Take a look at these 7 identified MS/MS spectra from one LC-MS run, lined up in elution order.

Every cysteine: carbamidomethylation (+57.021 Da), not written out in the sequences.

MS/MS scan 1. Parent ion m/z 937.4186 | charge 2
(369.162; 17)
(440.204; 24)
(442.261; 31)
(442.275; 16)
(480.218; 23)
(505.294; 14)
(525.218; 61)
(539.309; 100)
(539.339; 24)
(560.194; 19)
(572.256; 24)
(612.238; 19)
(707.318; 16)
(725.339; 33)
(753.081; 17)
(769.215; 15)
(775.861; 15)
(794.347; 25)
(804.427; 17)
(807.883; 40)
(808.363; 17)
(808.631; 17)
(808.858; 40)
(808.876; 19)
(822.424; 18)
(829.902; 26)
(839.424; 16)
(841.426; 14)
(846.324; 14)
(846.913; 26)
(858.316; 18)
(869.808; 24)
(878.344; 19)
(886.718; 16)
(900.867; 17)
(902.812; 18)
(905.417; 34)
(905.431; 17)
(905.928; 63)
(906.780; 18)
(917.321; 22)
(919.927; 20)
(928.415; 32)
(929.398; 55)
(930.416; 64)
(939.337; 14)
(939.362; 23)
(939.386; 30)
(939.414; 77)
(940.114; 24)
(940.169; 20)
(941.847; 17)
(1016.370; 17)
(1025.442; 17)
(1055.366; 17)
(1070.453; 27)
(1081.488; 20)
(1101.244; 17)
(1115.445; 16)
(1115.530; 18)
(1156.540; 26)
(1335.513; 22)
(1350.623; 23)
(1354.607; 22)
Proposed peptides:
#1 CVHQSLYM(ox)GNEPPPTK	0.90
Theoretical neutral mass: 1872.8499 Da; Precursor error: -14.5 ppm; Bonds covered: 6 of 15
Assignments:
(369.162; 17) a3
(440.204; 24) unknown
(442.261; 31) y4
(442.275; 16) unknown
(480.218; 23) unknown
(505.294; 14) unknown
(525.218; 61) b4
(539.309; 100) y5
(539.339; 24) unknown
(560.194; 19) unknown
(572.256; 24) unknown
(612.238; 19) unknown
(707.318; 16) b6-18
(725.339; 33) b6
(753.081; 17) unknown
(769.215; 15) unknown
(775.861; 15) unknown
(794.347; 25) unknown
(804.427; 17) unknown
(807.883; 40) y14^2+
(808.363; 17) unknown
(808.631; 17) unknown
(808.858; 40) unknown
(808.876; 19) unknown
(822.424; 18) unknown
(829.902; 26) unknown
(839.424; 16) y8
(841.426; 14) unknown
(846.324; 14) unknown
(846.913; 26) unknown
(858.316; 18) unknown
(869.808; 24) unknown
(878.344; 19) unknown
(886.718; 16) unknown
(900.867; 17) unknown
(902.812; 18) unknown
(905.417; 34) unknown
(905.431; 17) parent-64^2+
(905.928; 63) unknown
(906.780; 18) unknown
(917.321; 22) unknown
(919.927; 20) unknown
(928.415; 32) parent-18^2+
(929.398; 55) unknown
(930.416; 64) unknown
(939.337; 14) unknown
(939.362; 23) unknown
(939.386; 30) unknown
(939.414; 77) unknown
(940.114; 24) unknown
(940.169; 20) unknown
(941.847; 17) unknown
(1016.370; 17) unknown
(1025.442; 17) unknown
(1055.366; 17) unknown
(1070.453; 27) unknown
(1081.488; 20) unknown
(1101.244; 17) unknown
(1115.445; 16) unknown
(1115.530; 18) unknown
(1156.540; 26) unknown
(1335.513; 22) b11
(1350.623; 23) unknown
(1354.607; 22) unknown

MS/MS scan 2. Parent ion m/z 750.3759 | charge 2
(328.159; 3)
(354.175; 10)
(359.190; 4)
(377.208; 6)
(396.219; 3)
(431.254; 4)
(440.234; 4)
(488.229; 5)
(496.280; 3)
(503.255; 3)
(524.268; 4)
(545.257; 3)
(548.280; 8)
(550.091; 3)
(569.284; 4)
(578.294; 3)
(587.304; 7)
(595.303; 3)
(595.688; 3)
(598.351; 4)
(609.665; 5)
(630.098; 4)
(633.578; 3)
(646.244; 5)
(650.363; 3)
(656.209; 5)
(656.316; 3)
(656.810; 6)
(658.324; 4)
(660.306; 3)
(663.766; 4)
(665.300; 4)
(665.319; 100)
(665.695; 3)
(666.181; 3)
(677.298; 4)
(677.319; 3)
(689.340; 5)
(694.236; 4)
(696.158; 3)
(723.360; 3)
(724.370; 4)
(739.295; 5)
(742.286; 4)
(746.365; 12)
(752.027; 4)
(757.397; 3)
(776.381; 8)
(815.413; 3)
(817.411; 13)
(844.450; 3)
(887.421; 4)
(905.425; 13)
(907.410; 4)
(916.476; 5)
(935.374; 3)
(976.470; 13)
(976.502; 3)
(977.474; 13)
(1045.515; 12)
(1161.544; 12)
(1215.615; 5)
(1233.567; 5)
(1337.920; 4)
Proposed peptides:
#1 GLPAGQAEVEMIER	0.99
Theoretical neutral mass: 1498.7450 Da; Precursor error: -5.2 ppm; Bonds covered: 8 of 13
Assignments:
(328.159; 3) int(AGQA)
(354.175; 10) int(PAGQ)
(359.190; 4) unknown
(377.208; 6) unknown
(396.219; 3) b5
(431.254; 4) unknown
(440.234; 4) unknown
(488.229; 5) unknown
(496.280; 3) unknown
(503.255; 3) unknown
(524.268; 4) unknown
(545.257; 3) unknown
(548.280; 8) y4
(550.091; 3) unknown
(569.284; 4) unknown
(578.294; 3) b7-17
(587.304; 7) unknown
(595.303; 3) unknown
(595.688; 3) unknown
(598.351; 4) unknown
(609.665; 5) unknown
(630.098; 4) unknown
(633.578; 3) unknown
(646.244; 5) unknown
(650.363; 3) unknown
(656.209; 5) unknown
(656.316; 3) y12-18^2+
(656.810; 6) y12-17^2+
(658.324; 4) unknown
(660.306; 3) unknown
(663.766; 4) unknown
(665.300; 4) unknown
(665.319; 100) y12^2+
(665.695; 3) unknown
(666.181; 3) unknown
(677.298; 4) unknown
(677.319; 3) y5
(689.340; 5) unknown
(694.236; 4) unknown
(696.158; 3) unknown
(723.360; 3) unknown
(724.370; 4) unknown
(739.295; 5) unknown
(742.286; 4) unknown
(746.365; 12) unknown
(752.027; 4) unknown
(757.397; 3) unknown
(776.381; 8) y6
(815.413; 3) unknown
(817.411; 13) unknown
(844.450; 3) unknown
(887.421; 4) y7-18
(905.425; 13) y7
(907.410; 4) unknown
(916.476; 5) unknown
(935.374; 3) unknown
(976.470; 13) y8
(976.502; 3) unknown
(977.474; 13) y8 iso1
(1045.515; 12) unknown
(1161.544; 12) y10
(1215.615; 5) unknown
(1233.567; 5) unknown
(1337.920; 4) unknown

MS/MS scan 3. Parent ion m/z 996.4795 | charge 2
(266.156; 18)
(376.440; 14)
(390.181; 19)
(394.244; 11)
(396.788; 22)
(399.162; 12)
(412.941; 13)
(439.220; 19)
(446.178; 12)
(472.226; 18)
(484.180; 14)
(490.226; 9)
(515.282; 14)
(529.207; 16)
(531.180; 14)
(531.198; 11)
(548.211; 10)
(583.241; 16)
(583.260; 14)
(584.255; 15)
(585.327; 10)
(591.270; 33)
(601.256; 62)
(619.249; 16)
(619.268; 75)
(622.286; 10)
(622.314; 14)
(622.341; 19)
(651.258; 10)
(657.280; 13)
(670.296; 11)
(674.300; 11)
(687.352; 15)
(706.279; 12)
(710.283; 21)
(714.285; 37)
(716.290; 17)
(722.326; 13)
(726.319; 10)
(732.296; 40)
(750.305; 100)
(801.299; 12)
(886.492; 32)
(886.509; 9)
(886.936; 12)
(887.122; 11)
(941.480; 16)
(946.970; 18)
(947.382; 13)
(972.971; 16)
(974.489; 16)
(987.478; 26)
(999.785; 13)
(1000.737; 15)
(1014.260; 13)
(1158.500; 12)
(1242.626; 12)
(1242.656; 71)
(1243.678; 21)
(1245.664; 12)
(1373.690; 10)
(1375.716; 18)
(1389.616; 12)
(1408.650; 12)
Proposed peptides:
#1 TTWTEMPSTASTLSTIHK	0.90
Theoretical neutral mass: 1990.9670 Da; Precursor error: -11.3 ppm; Bonds covered: 5 of 17
Assignments:
(266.156; 18) y2-18
(376.440; 14) unknown
(390.181; 19) unknown
(394.244; 11) unknown
(396.788; 22) unknown
(399.162; 12) unknown
(412.941; 13) unknown
(439.220; 19) unknown
(446.178; 12) unknown
(472.226; 18) unknown
(484.180; 14) unknown
(490.226; 9) b4
(515.282; 14) unknown
(529.207; 16) unknown
(531.180; 14) unknown
(531.198; 11) unknown
(548.211; 10) int(WTEM)
(583.241; 16) unknown
(583.260; 14) unknown
(584.255; 15) unknown
(585.327; 10) y5
(591.270; 33) a5
(601.256; 62) b5-18
(619.249; 16) unknown
(619.268; 75) b5
(622.286; 10) unknown
(622.314; 14) unknown
(622.341; 19) unknown
(651.258; 10) unknown
(657.280; 13) unknown
(670.296; 11) unknown
(674.300; 11) unknown
(687.352; 15) y13^2+
(706.279; 12) unknown
(710.283; 21) unknown
(714.285; 37) unknown
(716.290; 17) unknown
(722.326; 13) unknown
(726.319; 10) unknown
(732.296; 40) b6-18
(750.305; 100) b6
(801.299; 12) unknown
(886.492; 32) y8
(886.509; 9) unknown
(886.936; 12) unknown
(887.122; 11) unknown
(941.480; 16) unknown
(946.970; 18) unknown
(947.382; 13) unknown
(972.971; 16) unknown
(974.489; 16) unknown
(987.478; 26) parent-18^2+
(999.785; 13) unknown
(1000.737; 15) unknown
(1014.260; 13) unknown
(1158.500; 12) unknown
(1242.626; 12) unknown
(1242.656; 71) y12
(1243.678; 21) unknown
(1245.664; 12) unknown
(1373.690; 10) y13
(1375.716; 18) unknown
(1389.616; 12) b13-18
(1408.650; 12) unknown

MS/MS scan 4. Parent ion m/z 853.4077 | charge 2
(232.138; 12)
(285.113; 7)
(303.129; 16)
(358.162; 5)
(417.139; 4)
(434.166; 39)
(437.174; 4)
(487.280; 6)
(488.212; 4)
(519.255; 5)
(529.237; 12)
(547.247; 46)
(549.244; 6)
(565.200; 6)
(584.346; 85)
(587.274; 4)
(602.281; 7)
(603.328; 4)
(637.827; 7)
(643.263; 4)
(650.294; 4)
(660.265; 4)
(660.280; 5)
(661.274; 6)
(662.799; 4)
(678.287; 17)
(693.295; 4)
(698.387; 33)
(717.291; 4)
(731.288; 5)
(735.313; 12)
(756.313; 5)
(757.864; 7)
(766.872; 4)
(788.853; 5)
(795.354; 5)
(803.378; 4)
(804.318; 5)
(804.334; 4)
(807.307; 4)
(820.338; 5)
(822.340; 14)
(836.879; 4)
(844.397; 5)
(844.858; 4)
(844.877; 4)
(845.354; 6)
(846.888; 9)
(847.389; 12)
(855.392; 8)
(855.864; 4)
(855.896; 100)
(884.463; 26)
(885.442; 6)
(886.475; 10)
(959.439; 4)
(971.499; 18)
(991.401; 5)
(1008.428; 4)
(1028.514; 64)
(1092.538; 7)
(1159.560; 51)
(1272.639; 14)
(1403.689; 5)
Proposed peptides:
#1 SSQMIMGSWNPVGVGR	0.99
Theoretical neutral mass: 1704.8076 Da; Precursor error: -4.0 ppm; Bonds covered: 9 of 15
Assignments:
(232.138; 12) y2
(285.113; 7) b3-18
(303.129; 16) b3
(358.162; 5) unknown
(417.139; 4) b4-17
(434.166; 39) b4
(437.174; 4) unknown
(487.280; 6) unknown
(488.212; 4) unknown
(519.255; 5) a5
(529.237; 12) b5-18
(547.247; 46) b5
(549.244; 6) unknown
(565.200; 6) unknown
(584.346; 85) y6
(587.274; 4) unknown
(602.281; 7) unknown
(603.328; 4) unknown
(637.827; 7) unknown
(643.263; 4) unknown
(650.294; 4) a6
(660.265; 4) unknown
(660.280; 5) b6-18
(661.274; 6) unknown
(662.799; 4) unknown
(678.287; 17) b6
(693.295; 4) unknown
(698.387; 33) y7
(717.291; 4) b7-18
(731.288; 5) unknown
(735.313; 12) b7
(756.313; 5) unknown
(757.864; 7) y14-17^2+
(766.872; 4) unknown
(788.853; 5) unknown
(795.354; 5) unknown
(803.378; 4) unknown
(804.318; 5) unknown
(804.334; 4) b8-18
(807.307; 4) unknown
(820.338; 5) unknown
(822.340; 14) b8
(836.879; 4) unknown
(844.397; 5) parent-18^2+
(844.858; 4) unknown
(844.877; 4) parent-17^2+
(845.354; 6) unknown
(846.888; 9) unknown
(847.389; 12) unknown
(855.392; 8) unknown
(855.864; 4) unknown
(855.896; 100) unknown
(884.463; 26) y8
(885.442; 6) unknown
(886.475; 10) unknown
(959.439; 4) unknown
(971.499; 18) y9
(991.401; 5) b9-17
(1008.428; 4) b9
(1028.514; 64) y10
(1092.538; 7) unknown
(1159.560; 51) y11
(1272.639; 14) y12
(1403.689; 5) y13

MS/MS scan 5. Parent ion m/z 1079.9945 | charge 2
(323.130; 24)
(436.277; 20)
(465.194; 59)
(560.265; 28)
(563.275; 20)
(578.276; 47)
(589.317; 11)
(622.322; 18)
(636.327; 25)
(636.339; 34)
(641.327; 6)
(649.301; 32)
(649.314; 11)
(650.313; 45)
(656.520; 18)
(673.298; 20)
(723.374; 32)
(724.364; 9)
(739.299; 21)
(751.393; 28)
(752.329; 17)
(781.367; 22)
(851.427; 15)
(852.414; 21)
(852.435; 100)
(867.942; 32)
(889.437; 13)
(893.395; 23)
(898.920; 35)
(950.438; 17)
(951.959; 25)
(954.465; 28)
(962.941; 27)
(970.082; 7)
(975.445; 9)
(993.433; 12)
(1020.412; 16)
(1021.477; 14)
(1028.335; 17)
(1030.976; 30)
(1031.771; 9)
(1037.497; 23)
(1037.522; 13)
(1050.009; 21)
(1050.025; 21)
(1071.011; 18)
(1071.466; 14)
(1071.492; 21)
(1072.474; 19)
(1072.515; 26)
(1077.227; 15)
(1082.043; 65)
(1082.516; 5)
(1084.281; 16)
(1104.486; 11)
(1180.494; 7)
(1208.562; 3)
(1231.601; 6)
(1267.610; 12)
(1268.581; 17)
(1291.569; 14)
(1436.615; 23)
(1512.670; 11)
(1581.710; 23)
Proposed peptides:
#1 SFETLADQTEWQSSNLFR	0.99
Theoretical neutral mass: 2157.9967 Da; Precursor error: -10.3 ppm; Bonds covered: 10 of 17
Assignments:
(323.130; 24) unknown
(436.277; 20) unknown
(465.194; 59) b4
(560.265; 28) b5-18
(563.275; 20) unknown
(578.276; 47) b5
(589.317; 11) unknown
(622.322; 18) unknown
(636.327; 25) unknown
(636.339; 34) y5
(641.327; 6) unknown
(649.301; 32) unknown
(649.314; 11) b6
(650.313; 45) unknown
(656.520; 18) unknown
(673.298; 20) unknown
(723.374; 32) y6
(724.364; 9) unknown
(739.299; 21) unknown
(751.393; 28) unknown
(752.329; 17) unknown
(781.367; 22) unknown
(851.427; 15) y7
(852.414; 21) unknown
(852.435; 100) unknown
(867.942; 32) unknown
(889.437; 13) unknown
(893.395; 23) unknown
(898.920; 35) unknown
(950.438; 17) unknown
(951.959; 25) unknown
(954.465; 28) unknown
(962.941; 27) y16^2+
(970.082; 7) unknown
(975.445; 9) b9-18
(993.433; 12) b9
(1020.412; 16) unknown
(1021.477; 14) unknown
(1028.335; 17) unknown
(1030.976; 30) unknown
(1031.771; 9) unknown
(1037.497; 23) y8
(1037.522; 13) unknown
(1050.009; 21) unknown
(1050.025; 21) unknown
(1071.011; 18) unknown
(1071.466; 14) unknown
(1071.492; 21) parent-17^2+
(1072.474; 19) unknown
(1072.515; 26) unknown
(1077.227; 15) unknown
(1082.043; 65) unknown
(1082.516; 5) unknown
(1084.281; 16) unknown
(1104.486; 11) b10-18
(1180.494; 7) unknown
(1208.562; 3) unknown
(1231.601; 6) unknown
(1267.610; 12) y10
(1268.581; 17) unknown
(1291.569; 14) unknown
(1436.615; 23) b12
(1512.670; 11) unknown
(1581.710; 23) y13

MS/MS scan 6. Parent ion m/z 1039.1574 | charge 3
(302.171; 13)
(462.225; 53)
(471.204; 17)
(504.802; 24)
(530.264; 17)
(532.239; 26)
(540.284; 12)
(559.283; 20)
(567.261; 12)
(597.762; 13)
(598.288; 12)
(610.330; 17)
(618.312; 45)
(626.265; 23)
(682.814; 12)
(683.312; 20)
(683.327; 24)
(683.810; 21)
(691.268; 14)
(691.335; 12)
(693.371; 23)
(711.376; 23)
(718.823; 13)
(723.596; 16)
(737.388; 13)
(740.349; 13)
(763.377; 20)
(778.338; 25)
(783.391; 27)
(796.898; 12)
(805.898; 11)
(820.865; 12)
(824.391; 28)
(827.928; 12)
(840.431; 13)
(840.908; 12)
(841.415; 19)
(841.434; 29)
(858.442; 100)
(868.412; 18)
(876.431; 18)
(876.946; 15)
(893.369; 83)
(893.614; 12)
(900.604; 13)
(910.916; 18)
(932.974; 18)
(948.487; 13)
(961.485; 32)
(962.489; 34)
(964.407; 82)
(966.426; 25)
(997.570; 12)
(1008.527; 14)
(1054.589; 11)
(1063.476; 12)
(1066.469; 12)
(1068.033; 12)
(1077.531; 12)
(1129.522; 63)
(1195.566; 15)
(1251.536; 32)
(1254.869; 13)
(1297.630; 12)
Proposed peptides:
#1 WLPAAATFPVQDPASGAALGMVADCGVSEAR	0.90
Theoretical neutral mass: 3114.4903 Da; Precursor error: -12.8 ppm; Bonds covered: 12 of 30
Assignments:
(302.171; 13) unknown
(462.225; 53) y4
(471.204; 17) unknown
(504.802; 24) unknown
(530.264; 17) unknown
(532.239; 26) y10^2+
(540.284; 12) unknown
(559.283; 20) int(PAAATF)
(567.261; 12) unknown
(597.762; 13) y11^2+
(598.288; 12) unknown
(610.330; 17) b6
(618.312; 45) y6
(626.265; 23) y12^2+
(682.814; 12) y13^2+
(683.312; 20) unknown
(683.327; 24) unknown
(683.810; 21) unknown
(691.268; 14) unknown
(691.335; 12) unknown
(693.371; 23) b7-18
(711.376; 23) b7
(718.823; 13) unknown
(723.596; 16) unknown
(737.388; 13) unknown
(740.349; 13) unknown
(763.377; 20) unknown
(778.338; 25) y7
(783.391; 27) unknown
(796.898; 12) unknown
(805.898; 11) unknown
(820.865; 12) unknown
(824.391; 28) unknown
(827.928; 12) unknown
(840.431; 13) b8-18
(840.908; 12) unknown
(841.415; 19) unknown
(841.434; 29) unknown
(858.442; 100) b8
(868.412; 18) unknown
(876.431; 18) unknown
(876.946; 15) unknown
(893.369; 83) y8
(893.614; 12) unknown
(900.604; 13) unknown
(910.916; 18) unknown
(932.974; 18) unknown
(948.487; 13) unknown
(961.485; 32) unknown
(962.489; 34) unknown
(964.407; 82) y9
(966.426; 25) unknown
(997.570; 12) unknown
(1008.527; 14) unknown
(1054.589; 11) unknown
(1063.476; 12) y10
(1066.469; 12) unknown
(1068.033; 12) unknown
(1077.531; 12) unknown
(1129.522; 63) y23^2+
(1195.566; 15) unknown
(1251.536; 32) y12
(1254.869; 13) unknown
(1297.630; 12) unknown

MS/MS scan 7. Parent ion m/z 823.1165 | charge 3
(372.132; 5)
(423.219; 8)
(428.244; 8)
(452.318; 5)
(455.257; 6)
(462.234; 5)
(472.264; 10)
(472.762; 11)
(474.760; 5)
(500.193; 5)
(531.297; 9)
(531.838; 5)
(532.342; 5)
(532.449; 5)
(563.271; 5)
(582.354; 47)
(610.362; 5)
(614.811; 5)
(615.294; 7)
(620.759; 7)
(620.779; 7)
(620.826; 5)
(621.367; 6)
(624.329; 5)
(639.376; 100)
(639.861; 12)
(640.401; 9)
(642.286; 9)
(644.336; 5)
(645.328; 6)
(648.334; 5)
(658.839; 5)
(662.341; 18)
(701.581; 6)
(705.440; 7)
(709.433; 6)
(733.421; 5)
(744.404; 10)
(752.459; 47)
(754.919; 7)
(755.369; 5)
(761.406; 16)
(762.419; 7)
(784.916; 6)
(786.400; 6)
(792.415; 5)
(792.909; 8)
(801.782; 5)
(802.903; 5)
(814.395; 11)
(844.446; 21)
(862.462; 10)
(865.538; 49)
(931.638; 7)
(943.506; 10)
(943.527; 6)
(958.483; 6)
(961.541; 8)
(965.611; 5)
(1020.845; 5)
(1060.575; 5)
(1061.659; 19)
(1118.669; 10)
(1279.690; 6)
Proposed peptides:
#1 FSSAVGLVTVVECGPVLLGPPLAGK	0.90
Theoretical neutral mass: 2466.3556 Da; Precursor error: -11.3 ppm; Bonds covered: 12 of 24
Assignments:
(372.132; 5) unknown
(423.219; 8) unknown
(428.244; 8) unknown
(452.318; 5) unknown
(455.257; 6) unknown
(462.234; 5) unknown
(472.264; 10) unknown
(472.762; 11) unknown
(474.760; 5) unknown
(500.193; 5) unknown
(531.297; 9) unknown
(531.838; 5) unknown
(532.342; 5) unknown
(532.449; 5) unknown
(563.271; 5) unknown
(582.354; 47) y6
(610.362; 5) unknown
(614.811; 5) unknown
(615.294; 7) unknown
(620.759; 7) unknown
(620.779; 7) unknown
(620.826; 5) unknown
(621.367; 6) unknown
(624.329; 5) unknown
(639.376; 100) y7
(639.861; 12) y13^2+
(640.401; 9) unknown
(642.286; 9) unknown
(644.336; 5) b7-18
(645.328; 6) unknown
(648.334; 5) unknown
(658.839; 5) unknown
(662.341; 18) b7
(701.581; 6) unknown
(705.440; 7) unknown
(709.433; 6) unknown
(733.421; 5) a8
(744.404; 10) unknown
(752.459; 47) y8
(754.919; 7) unknown
(755.369; 5) unknown
(761.406; 16) b8
(762.419; 7) unknown
(784.916; 6) unknown
(786.400; 6) unknown
(792.415; 5) unknown
(792.909; 8) unknown
(801.782; 5) unknown
(802.903; 5) unknown
(814.395; 11) unknown
(844.446; 21) b9-18
(862.462; 10) b9
(865.538; 49) y9
(931.638; 7) unknown
(943.506; 10) unknown
(943.527; 6) b10-18
(958.483; 6) unknown
(961.541; 8) b10
(965.611; 5) unknown
(1020.845; 5) unknown
(1060.575; 5) b11
(1061.659; 19) y11
(1118.669; 10) y12
(1279.690; 6) unknown

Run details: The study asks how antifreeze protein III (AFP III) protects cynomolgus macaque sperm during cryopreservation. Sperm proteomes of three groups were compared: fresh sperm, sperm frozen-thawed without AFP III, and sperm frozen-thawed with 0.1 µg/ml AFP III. Washed sperm were sonicated in lysis buffer, and protein was quantified by BCA and digested with trypsin. Peptides were separated on a 25 cm C18 column with a nanoElute UHPLC and analysed label-free on a timsTOF Pro in PASEF mode. Recorded for this sample: organism: Macaca fascicularis; material: sperm. Digest: trypsin. The peptides were measured on timsTOF Pro.